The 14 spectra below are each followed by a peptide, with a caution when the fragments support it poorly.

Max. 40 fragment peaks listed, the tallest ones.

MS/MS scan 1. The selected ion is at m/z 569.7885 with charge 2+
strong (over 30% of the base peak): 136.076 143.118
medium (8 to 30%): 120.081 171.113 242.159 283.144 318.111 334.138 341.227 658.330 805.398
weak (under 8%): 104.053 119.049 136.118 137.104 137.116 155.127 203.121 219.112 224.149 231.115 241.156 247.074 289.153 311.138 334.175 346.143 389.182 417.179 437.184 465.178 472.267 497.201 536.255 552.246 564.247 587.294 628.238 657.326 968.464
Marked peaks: 155.127 y1 +K[Label:13C(6)15N(2)] | 242.159 y2 +S | 341.227 y3 +V | 472.267 y4 +M | 587.294 y5 +D | 658.330 y6 +A | 805.398 y7 +F | 968.464 y8 +Y | 171.113 b2 +GI | 334.175 b3 +Y | 137.116 y1-18 | 224.149 y2-18 | 143.118 a2 | 203.121 internal MV-28 | 219.112 internal FA | 231.115 internal MV | 247.074 internal DM | 283.144 internal YF-28 | 311.138 internal YF | 318.111 internal ADM | 334.138 internal FAD | 346.143 internal DMV | 417.179 internal ADMV | 465.178 internal FADM | 497.201 internal YFAD | 104.053 immonium M | 120.081 immonium F | 136.076 immonium Y
Candidate: GIYFADMVSK[Label:13C(6)15N(2)]
Match probability: 0.99

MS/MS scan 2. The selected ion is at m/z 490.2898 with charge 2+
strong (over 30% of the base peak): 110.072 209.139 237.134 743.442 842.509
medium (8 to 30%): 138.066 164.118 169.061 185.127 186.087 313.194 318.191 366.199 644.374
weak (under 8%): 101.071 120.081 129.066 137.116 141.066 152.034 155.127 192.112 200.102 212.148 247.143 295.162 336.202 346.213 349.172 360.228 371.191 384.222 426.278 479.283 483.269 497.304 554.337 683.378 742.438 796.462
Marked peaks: 185.127 y1 +R[Label:13C(6)15N(4)] | 384.222 y3 +AQ | 497.304 y4 +I | 644.374 y5 +F | 743.442 y6 +V | 842.509 y7 +V | 237.134 b2 +HV | 336.202 b3 +V | 483.269 b4 +F | 318.191 b3-18 | 209.139 a2 | 200.102 internal AQ | 247.143 internal VF | 346.213 internal VVF | 360.228 internal VFI | 101.071 immonium Q | 110.072 immonium H | 120.081 immonium F
Candidate: HVVFIAQR[Label:13C(6)15N(4)]
Match probability: 0.99

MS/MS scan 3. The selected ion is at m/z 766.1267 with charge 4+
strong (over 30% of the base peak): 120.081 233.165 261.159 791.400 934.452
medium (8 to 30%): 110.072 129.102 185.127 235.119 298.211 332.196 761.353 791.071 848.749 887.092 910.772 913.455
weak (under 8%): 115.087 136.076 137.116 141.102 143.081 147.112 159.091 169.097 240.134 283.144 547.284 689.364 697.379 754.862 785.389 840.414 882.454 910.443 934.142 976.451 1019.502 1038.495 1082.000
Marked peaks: 185.127 y1 +R[Label:13C(6)15N(4)] | 298.211 y2 +L | 882.454 y7 | 913.455 y15^2+ | 1019.502 y17^2+ +PD | 791.400 y20^3+ +PAR[Label:13C(6)15N(4)] | 848.749 y22^3+ +GD | 887.092 y23^3+ +D | 910.772 y24^3+ +A | 934.452 y25^3+ +A | 261.159 b2 +FL | 332.196 b3 +A | 1082.000 b20-17^2+ | 233.165 a2 | 115.087 internal AA-28 | 141.102 internal PA-28 | 143.081 internal AA | 169.097 internal PA | 547.284 internal PAR[Label:13C(6)15N(4)]PD | 120.081 immonium F | 159.091 immonium W
Candidate: FLAADGDPAR[Label:13C(6)15N(4)]PDGSWTFAQR[Label:13C(6)15N(4)]PTEQELR[Label:13C(6)15N(4)]
Match probability: 0.90

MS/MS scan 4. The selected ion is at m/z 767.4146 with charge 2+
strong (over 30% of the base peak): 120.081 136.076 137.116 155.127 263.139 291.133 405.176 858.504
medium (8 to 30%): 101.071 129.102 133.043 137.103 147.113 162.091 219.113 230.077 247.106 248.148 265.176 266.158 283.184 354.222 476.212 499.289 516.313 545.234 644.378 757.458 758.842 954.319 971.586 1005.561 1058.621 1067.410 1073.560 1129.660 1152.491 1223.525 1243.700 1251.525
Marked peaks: 147.113 y1 +K | 516.313 y4 +QQL | 644.378 y5 +Q | 757.458 y6 +L | 858.504 y7 +T | 971.586 y8 +I | 1058.621 y9 +S | 1129.660 y10 +A | 1243.700 y11 +N | 291.133 b2 +[Delta:H(2)C(2)]-TY | 405.176 b3 +N | 476.212 b4 +A | 129.102 y1-18 | 499.289 y4-17 | 545.234 b5-18 | 263.139 a2 | 101.071 immonium Q | 136.076 immonium Y
Candidate: [Delta:H(2)C(2)]-TYNASITLQQQLK
Match probability: 0.85

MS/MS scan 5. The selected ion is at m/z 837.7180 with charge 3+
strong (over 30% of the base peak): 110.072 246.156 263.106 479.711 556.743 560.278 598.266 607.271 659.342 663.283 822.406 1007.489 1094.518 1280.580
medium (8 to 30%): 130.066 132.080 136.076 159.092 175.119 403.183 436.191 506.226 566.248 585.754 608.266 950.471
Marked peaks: 175.119 y1 +R | 246.156 y2 +A | 560.278 y6 | 659.342 y7 +V | 822.406 y8 +Y | 950.471 y9 +Q | 1007.489 y10 +G | 1094.518 y11 +S | 1280.580 y12 +W | 663.283 b5 | 436.191 b7^2+ +AH | 479.711 b8^2+ +S | 506.226 b9-18^2+ | 556.743 b10-18^2+ | 607.271 b11-18^2+ | 110.072 immonium H | 136.076 immonium Y | 159.092 immonium W
Candidate: NNYRN[Deamidated]AHSATTWSGQYVGGAEAR
Match probability: 0.55
Alternatives: NN[Deamidated]YRNAHSATTWSGQYVGGAEAR, 0.20; N[Deamidated]NYRNAHSATTWSGQYVGGAEAR, 0.20
Positional isomers that this scan does not fully resolve.

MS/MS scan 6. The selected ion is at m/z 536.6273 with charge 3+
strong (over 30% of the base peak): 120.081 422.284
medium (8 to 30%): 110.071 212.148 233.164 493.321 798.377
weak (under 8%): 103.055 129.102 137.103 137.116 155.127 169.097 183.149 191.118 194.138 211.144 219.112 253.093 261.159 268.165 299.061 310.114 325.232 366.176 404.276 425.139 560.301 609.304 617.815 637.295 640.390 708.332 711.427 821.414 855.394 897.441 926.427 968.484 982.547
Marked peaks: 155.127 y1 +K[Label:13C(6)15N(2)] | 212.148 y2 +G | 325.232 y3 +L | 422.284 y4 +P | 493.321 y5 +A | 640.390 y6 +F | 711.427 y7 +A | 982.547 y10 +GDV | 560.301 y11^2+ +H | 617.815 y12^2+ +D | 261.159 b2 +FL | 798.377 b7 | 897.441 b8 +V | 968.484 b9 +A | 137.116 y1-18 | 194.138 y2-18 | 404.276 y4-18 | 609.304 y12-17^2+ | 233.164 a2 | 169.097 internal AP | 183.149 internal PL-28 | 191.118 internal AF-28 | 211.144 internal PL | 219.112 internal AF | 253.093 internal DH | 268.165 internal PLG | 310.114 internal DHG | 366.176 internal LDH | 425.139 internal DHGD | 110.071 immonium H | 120.081 immonium F
Candidate: FLLDHGDVAFAPLGK[Label:13C(6)15N(2)]
Match probability: 0.99

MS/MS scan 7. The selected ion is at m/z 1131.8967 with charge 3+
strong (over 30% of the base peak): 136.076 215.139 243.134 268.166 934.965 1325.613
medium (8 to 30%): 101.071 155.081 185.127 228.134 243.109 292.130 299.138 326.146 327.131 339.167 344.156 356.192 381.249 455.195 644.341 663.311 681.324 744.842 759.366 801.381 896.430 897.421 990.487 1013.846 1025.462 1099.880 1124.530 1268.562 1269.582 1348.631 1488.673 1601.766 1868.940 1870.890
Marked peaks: 185.127 y1 +R[Label:13C(6)15N(4)] | 644.341 y5 | 759.366 y6 +D | 896.430 y7 +H | 1025.462 y8 +E | 1124.530 y9 +V | 1325.613 y12 +GGS | 663.311 y12^2+ | 1488.673 y13 +Y | 744.842 y13^2+ | 1601.766 y14 +L | 801.381 y14^2+ | 1868.940 y17 +PGL | 934.965 y17^2+ | 243.134 b2 +IE | 990.487 y18-17^2+ | 215.139 a2 | 155.081 internal PG | 228.134 internal IN | 243.109 internal NQ | 268.166 internal PGL | 292.130 internal YQ | 299.138 internal YY-28 | 326.146 internal NQT-18 | 327.131 internal YY | 344.156 internal NQT | 356.192 internal INQ | 381.249 internal PGLL | 455.195 internal YYQ | 101.071 immonium Q | 136.076 immonium Y
Candidate: IEINQTGTTLYYQPGLLYGGSVEHDC[Carbamidomethyl]SVLR[Label:13C(6)15N(4)]
Match probability: 0.90

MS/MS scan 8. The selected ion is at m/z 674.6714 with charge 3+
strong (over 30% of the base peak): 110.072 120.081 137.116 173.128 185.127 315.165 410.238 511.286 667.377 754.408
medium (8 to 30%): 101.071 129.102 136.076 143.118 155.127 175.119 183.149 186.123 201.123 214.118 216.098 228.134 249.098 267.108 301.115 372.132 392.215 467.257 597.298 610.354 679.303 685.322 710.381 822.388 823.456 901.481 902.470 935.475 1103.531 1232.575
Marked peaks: 185.127 y1 +R[Label:13C(6)15N(4)] | 410.238 y3 +PQ | 511.286 y4 +T | 610.354 y5 +V | 667.377 y6 +G | 754.408 y7 +S | 901.481 y8 +F | 1103.531 y10 +SD | 1232.575 y11 +E | 685.322 y12^2+ +H | 228.134 b3 +GGL | 173.128 internal VT-28 | 201.123 internal VT | 216.098 internal NT | 249.098 internal HE-18 | 267.108 internal HE | 679.303 internal PLHESD | 101.071 immonium Q | 110.072 immonium H | 120.081 immonium F
Candidate: GGLNTPLHESDFSGVTPQR[Label:13C(6)15N(4)]
Match probability: 0.99

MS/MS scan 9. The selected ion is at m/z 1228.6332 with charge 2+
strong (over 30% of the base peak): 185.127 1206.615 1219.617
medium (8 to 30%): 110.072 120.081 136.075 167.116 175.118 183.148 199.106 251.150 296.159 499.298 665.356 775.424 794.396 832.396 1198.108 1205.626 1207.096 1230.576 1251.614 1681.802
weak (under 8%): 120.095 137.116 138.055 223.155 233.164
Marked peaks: 185.127 y1 +R[Label:13C(6)15N(4)] | 775.424 y6 | 1205.626 y10 | 665.356 b5 | 794.396 b6 +E | 1251.614 b10 | 1681.802 b14 | 167.116 y1-18 | 832.396 b14-18^2+ | 1219.617 precursor-18^2+ | 136.075 immonium Y
Candidate: R[Label:13C(6)15N(4)]QQLEEQTVELSTEVQSLYR[Label:13C(6)15N(4)]
Match probability: 0.85

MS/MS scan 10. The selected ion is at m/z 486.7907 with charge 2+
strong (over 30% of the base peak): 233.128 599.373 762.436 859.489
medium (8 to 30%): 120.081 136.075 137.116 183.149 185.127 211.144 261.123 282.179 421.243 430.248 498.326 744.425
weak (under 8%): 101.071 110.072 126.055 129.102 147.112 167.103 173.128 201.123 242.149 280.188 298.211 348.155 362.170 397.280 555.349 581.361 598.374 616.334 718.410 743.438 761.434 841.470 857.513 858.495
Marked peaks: 185.127 y1 +R[Label:13C(6)15N(4)] | 298.211 y2 +L | 397.280 y3 +V | 498.326 y4 +T | 599.373 y5 +T | 762.436 y6 +Y | 859.489 y7 +P | 430.248 y7^2+ | 211.144 b2 +IP | 581.361 y5-18 | 744.425 y6-18 | 841.470 y7-18 | 421.243 y7-18^2+ | 183.149 a2 | 173.128 internal TV-28 | 201.123 internal TV | 233.128 internal PY-28 | 261.123 internal PY | 362.170 internal PYT | 136.075 immonium Y
Candidate: IPYTTVLR[Label:13C(6)15N(4)]
Match probability: 0.99

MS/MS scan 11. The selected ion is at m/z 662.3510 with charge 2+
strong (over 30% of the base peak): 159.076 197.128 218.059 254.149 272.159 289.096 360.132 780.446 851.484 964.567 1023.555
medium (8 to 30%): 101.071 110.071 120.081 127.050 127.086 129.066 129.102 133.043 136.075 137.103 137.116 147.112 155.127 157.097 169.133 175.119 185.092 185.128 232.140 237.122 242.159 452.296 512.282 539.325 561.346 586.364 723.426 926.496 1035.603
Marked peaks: 175.119 y1 +R | 723.426 y5 | 780.446 y6 +G | 851.484 y7 +A | 964.567 y8 +L | 1035.603 y9 +A | 218.059 b2 +C[Carbamidomethyl]G | 289.096 b3 +A | 360.132 b4 +A | 133.043 a1 | 101.071 immonium Q | 110.071 immonium H
Candidate: C[Carbamidomethyl]GAALAGH[Carbamidomethyl]QLIR
Match probability: 0.35

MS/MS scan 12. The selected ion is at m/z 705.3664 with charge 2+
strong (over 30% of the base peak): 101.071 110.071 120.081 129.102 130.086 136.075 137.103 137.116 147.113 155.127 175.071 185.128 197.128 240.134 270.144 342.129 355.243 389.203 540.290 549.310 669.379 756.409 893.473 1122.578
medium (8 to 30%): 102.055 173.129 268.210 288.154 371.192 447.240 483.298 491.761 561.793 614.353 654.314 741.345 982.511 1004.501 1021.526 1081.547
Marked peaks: 155.127 y1 +K[Label:13C(6)15N(2)] | 268.210 y2 +L | 355.243 y3 +S | 483.298 y4 +Q | 669.379 y5 +W | 756.409 y6 +S | 893.473 y7 +H | 447.240 y7^2+ | 1021.526 y8 +Q | 1122.578 y9 +T | 561.793 y9^2+ | 175.071 b2 +SS | 288.154 b3 +L | 389.203 b4 +T | 654.314 b6 +QH | 741.345 b7 +S | 137.116 y1-18 | 1004.501 y8-17 | 270.144 b3-18 | 371.192 b4-18 | 101.071 immonium Q | 110.071 immonium H
Candidate: SSLTQHSWQSLK[Label:13C(6)15N(2)]
Match probability: 0.99

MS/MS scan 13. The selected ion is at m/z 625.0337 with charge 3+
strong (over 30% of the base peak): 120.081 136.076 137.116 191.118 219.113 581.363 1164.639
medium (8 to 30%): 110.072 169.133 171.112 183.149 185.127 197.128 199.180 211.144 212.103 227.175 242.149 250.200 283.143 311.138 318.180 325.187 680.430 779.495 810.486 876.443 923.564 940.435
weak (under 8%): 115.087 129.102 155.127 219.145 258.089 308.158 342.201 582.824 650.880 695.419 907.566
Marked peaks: 185.127 y1 +R[Label:13C(6)15N(4)] | 581.363 y5 | 680.430 y6 +V | 779.495 y7 +V | 907.566 y8 +Q | 1164.639 y10 +PC[Carbamidomethyl] | 582.824 y10^2+ | 650.880 y11^2+ +K[Label:13C(6)15N(2)] | 219.113 b2 +AF | 318.180 b3 +V | 191.118 a2 | 169.133 internal VP-28 | 171.112 internal VA | 183.149 internal PI-28 | 197.128 internal VP | 211.144 internal PI | 242.149 internal VAA | 250.200 internal LK[Label:13C(6)15N(2)] | 258.089 internal PC[Carbamidomethyl] | 120.081 immonium F
Candidate: AFVAALK[Label:13C(6)15N(2)]PC[Carbamidomethyl]QVVPIVSR[Label:13C(6)15N(4)]
Match probability: 0.99

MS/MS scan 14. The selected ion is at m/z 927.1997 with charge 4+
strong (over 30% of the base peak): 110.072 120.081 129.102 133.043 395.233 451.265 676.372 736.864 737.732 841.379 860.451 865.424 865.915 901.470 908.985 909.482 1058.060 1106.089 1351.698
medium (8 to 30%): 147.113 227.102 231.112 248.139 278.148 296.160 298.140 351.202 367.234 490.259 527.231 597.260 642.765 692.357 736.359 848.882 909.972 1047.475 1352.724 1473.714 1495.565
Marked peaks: 147.113 y1 +K | 490.259 y4 +QSQ | 901.470 y8 | 676.372 y12^2+ | 860.451 y16^2+ | 908.985 y17^2+ +P | 1106.089 y21^2+ | 737.732 y21^3+ | 1495.565 b13 | 129.102 y1-18 | 841.379 b8-98 | 527.231 b10-98^2+ | 642.765 b12-98^2+ | 278.148 internal PPT-18 | 296.160 internal PPT | 298.140 internal PEA | 451.265 internal PPQK | 133.043 immonium C(cam) | 909.482 y17^2+ isotope
Candidate: VSRGDQES[Phospho]PDAC[Carbamidomethyl]LPPTVPEAPAPPQKPLNSQSQK
Match probability: 0.65
Alternatives: VS[Phospho]RGDQESPDAC[Carbamidomethyl]LPPTVPEAPAPPQKPLNSQSQK, 0.10
Positional isomers that this scan does not fully resolve.

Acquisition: The specimen is from Homo sapiens. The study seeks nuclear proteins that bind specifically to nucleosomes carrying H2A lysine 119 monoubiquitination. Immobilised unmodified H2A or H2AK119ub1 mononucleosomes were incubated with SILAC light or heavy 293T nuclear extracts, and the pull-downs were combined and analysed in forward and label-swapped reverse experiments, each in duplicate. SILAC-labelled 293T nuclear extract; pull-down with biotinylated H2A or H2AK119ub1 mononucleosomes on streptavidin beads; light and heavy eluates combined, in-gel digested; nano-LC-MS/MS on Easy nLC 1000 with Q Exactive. Proteolysis was carried out with trypsin. Instrument used: Q Exactive. Fragmentation used: HCD.